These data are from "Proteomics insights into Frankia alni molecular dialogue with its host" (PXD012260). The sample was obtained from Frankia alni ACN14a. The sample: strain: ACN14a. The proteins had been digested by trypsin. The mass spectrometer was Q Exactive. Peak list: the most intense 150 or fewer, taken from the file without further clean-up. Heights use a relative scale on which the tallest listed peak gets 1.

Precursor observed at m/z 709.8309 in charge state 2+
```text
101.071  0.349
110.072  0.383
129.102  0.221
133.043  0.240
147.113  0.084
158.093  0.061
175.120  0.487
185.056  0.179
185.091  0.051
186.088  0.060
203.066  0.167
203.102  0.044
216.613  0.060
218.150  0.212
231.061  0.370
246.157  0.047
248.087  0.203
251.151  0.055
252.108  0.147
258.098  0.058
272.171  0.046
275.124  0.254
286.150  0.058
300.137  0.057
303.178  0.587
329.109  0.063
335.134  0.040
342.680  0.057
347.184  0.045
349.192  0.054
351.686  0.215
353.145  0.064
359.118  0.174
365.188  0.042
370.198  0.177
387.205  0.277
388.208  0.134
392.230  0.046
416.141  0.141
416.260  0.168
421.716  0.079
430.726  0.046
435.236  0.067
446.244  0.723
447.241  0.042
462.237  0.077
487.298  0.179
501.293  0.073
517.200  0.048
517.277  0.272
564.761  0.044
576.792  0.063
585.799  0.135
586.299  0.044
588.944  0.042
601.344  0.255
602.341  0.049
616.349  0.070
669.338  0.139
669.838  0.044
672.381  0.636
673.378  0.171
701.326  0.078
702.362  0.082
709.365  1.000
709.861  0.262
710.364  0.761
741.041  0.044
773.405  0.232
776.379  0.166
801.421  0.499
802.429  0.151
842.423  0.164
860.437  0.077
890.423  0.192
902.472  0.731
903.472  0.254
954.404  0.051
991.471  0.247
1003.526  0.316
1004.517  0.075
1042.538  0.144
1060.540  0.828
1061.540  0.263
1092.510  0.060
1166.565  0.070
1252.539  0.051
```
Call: DDQGTTEANAIGAR (99%)
Modifications: none; Chemical formula: C55H91N19O25; Calculated monoisotopic mass: 1417.6433 Da; Error: +2.7 ppm; Matched intensity: 46%; Cleavages seen: 12 of 13; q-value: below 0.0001; Protein's organism: Frankia alni; Order taken from the database: none
Labelled peaks:
175.120	y1+
246.157	y2+
303.178	y3+
416.260	y4+
487.298	y5+
601.344	y6+
672.381	y7+
801.421	y8+
902.472	y9+
1003.526	y10+
1060.540	y11+
231.061	b2+
359.118	b3+
416.141	b4+
158.093	y1-NH3+
286.150	y3-NH3+
1042.538	y11-H2O+
585.799	y12-H2O++
203.066	a2+
701.326	precursor-NH3++
185.091	int. TT-H2O
186.088	int. QG
203.102	int. TT
101.071	Imm-Q
586.299	y12-H2O++ isotope
673.378	y7+ isotope
802.429	y8+ isotope
903.472	y9+ isotope
1061.540	y11+ isotope